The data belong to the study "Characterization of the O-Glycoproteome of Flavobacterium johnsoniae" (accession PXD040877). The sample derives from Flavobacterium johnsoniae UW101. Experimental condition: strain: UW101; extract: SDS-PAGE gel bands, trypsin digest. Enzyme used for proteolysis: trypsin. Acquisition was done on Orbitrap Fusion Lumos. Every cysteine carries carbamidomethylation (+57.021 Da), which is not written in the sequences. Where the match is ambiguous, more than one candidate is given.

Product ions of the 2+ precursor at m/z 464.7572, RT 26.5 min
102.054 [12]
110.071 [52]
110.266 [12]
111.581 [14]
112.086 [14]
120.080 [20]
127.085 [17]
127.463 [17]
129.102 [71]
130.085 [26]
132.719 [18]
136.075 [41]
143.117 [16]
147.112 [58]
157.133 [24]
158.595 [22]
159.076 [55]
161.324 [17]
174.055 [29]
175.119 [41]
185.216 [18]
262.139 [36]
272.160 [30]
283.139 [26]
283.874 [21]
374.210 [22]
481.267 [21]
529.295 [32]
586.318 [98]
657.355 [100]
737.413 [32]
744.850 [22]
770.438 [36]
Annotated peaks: y1+ +K (147.112), y2+ +D (262.139), y5+ +PGI (529.295), y6+ +G (586.318), y7+ +A (657.355), y8+ +L (770.438), b2+ +TG (159.076), b3+ +L (272.160), y1-H2O+ (129.102), y1-NH3+ (130.085), int(AGPG) (283.139)
Leading candidate: TGLAGPGIDK (very strong, 99%)
Chemical formula: C40H69N11O14
Theoretical neutral mass: 927.5025 Da
Precursor mass error: -2.9 ppm
Backbone bonds with an ion: 6 of 9
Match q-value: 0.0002
Taxon: Flavobacterium johnsoniae